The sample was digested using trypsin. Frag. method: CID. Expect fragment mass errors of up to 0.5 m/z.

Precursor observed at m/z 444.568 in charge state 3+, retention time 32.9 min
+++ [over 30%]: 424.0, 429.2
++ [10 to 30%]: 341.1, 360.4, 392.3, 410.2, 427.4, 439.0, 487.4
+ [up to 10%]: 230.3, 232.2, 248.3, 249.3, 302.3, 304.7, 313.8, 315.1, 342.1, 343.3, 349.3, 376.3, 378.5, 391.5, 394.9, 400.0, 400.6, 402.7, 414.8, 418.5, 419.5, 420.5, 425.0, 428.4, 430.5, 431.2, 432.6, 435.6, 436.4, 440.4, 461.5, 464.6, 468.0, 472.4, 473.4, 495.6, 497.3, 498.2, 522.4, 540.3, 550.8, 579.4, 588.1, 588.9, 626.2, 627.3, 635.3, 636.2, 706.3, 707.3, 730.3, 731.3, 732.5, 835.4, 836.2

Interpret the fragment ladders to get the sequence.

The neutral mass calculated from the precursor m/z 444.568 and charge 3+ is 1330.682 Da.

Stepping through the y ions from the C-terminus, beginning from water plus a proton (19.018):
y2 232.2: +213.2 = a mass that would fit G + R, or N + V
y3 360.4: +128.2 = Q
y4 497.3: +136.9 = H
y5 626.2: +128.9 = E
Difference between MH+ and the last y ion: 705.5 = an unread stretch

Starting from a proton (1.007), the b series reads from the N-terminus:
b1 343.3: +342.3 = L/I with the terminal +229.16
b2 472.4: +129.1 = E
b3 635.3: +162.9 = Y
b4 706.3: +71.0 = A
b5 835.4: +129.1 = E

These singly charged ions give only part of the sequence: [TMT6plex]-LEYAEHQ[gap 213.2]. L stands for leucine or isoleucine, which have the same mass.

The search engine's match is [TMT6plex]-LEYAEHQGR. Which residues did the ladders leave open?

213.2: GR, 213.123 by calculation
Whole peptide: calculated 1330.683 Da, measured 1330.682.

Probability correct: 0.99
Marked peaks:
232.2  y2
249.3  y4^2
313.8  y5^2
343.3  b1
349.3  y6^2
360.4  y3
418.5  b5^2
439.0  parent-H2O^3
472.4  b2
473.4  b2 isotope
497.3  y4
498.2  y4 isotope
550.8  b7^2
626.2  y5
627.3  y5 isotope
635.3  b3
636.2  b3 isotope
706.3  b4
707.3  b4 isotope
835.4  b5
836.2  b5 isotope